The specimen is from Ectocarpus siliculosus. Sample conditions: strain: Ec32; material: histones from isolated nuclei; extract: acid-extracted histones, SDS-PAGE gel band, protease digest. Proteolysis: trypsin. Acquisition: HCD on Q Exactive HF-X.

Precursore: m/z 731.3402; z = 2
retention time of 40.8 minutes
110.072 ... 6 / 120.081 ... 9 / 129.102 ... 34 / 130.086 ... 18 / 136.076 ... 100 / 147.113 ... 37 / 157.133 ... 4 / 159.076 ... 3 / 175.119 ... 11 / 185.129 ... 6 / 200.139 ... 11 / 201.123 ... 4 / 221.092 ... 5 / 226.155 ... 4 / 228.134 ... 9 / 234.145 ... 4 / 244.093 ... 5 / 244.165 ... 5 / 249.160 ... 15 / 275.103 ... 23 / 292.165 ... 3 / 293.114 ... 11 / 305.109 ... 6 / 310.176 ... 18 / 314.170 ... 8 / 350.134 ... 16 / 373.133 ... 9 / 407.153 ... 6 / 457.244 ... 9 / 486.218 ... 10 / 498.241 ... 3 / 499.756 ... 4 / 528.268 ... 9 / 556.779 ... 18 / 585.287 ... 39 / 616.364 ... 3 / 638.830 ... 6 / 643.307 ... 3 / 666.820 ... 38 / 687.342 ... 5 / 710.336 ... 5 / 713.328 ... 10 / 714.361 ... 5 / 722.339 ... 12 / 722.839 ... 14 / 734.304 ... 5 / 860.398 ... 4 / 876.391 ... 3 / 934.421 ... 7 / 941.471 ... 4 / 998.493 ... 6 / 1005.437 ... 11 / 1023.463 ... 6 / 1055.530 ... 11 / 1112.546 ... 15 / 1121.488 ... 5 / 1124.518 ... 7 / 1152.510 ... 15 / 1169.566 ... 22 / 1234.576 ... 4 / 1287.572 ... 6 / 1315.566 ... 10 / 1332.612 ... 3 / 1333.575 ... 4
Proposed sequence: EYGGNLQGFTGYR (confidence 70%) / anything else (confidence 30%)
Fragment ions:
110.072 ... 6 "unknown" / 120.081 ... 9 "immonium F" / 129.102 ... 34 "unknown" / 130.086 ... 18 "unknown" / 136.076 ... 100 "immonium Y" / 147.113 ... 37 "unknown" / 157.133 ... 4 "unknown" / 159.076 ... 3 "int TG" / 175.119 ... 11 "y1" / 185.129 ... 6 "unknown" / 200.139 ... 11 "int NL-CO" / 201.123 ... 4 "unknown" / 221.092 ... 5 "int YG" / 226.155 ... 4 "unknown" / 228.134 ... 9 "int NL" / 234.145 ... 4 "unknown" / 244.093 ... 5 "unknown" / 244.165 ... 5 "unknown" / 249.160 ... 15 "unknown" / 275.103 ... 23 "b2-H2O" / 292.165 ... 3 "unknown" / 293.114 ... 11 "b2" / 305.109 ... 6 "unknown" / 310.176 ... 18 "unknown" / 314.170 ... 8 "unknown" / 350.134 ... 16 "b3" / 373.133 ... 9 "unknown" / 407.153 ... 6 "b4" / 457.244 ... 9 "unknown" / 486.218 ... 10 "unknown" / 498.241 ... 3 "unknown" / 499.756 ... 4 "unknown" / 528.268 ... 9 "y9^2" / 556.779 ... 18 "y10^2" / 585.287 ... 39 "y11^2" / 616.364 ... 3 "unknown" / 638.830 ... 6 "unknown" / 643.307 ... 3 "unknown" / 666.820 ... 38 "y12^2" / 687.342 ... 5 "unknown" / 710.336 ... 5 "unknown" / 713.328 ... 10 "unknown" / 714.361 ... 5 "unknown" / 722.339 ... 12 "p-H2O^2" / 722.839 ... 14 "p-NH3^2" / 734.304 ... 5 "unknown" / 860.398 ... 4 "unknown" / 876.391 ... 3 "unknown" / 934.421 ... 7 "unknown" / 941.471 ... 4 "y8" / 998.493 ... 6 "unknown" / 1005.437 ... 11 "unknown" / 1023.463 ... 6 "unknown" / 1055.530 ... 11 "y9" / 1112.546 ... 15 "y10" / 1121.488 ... 5 "unknown" / 1124.518 ... 7 "b11" / 1152.510 ... 15 "unknown" / 1169.566 ... 22 "y11" / 1234.576 ... 4 "unknown" / 1287.572 ... 6 "b12" / 1315.566 ... 10 "unknown" / 1332.612 ... 3 "y12" / 1333.575 ... 4 "unknown"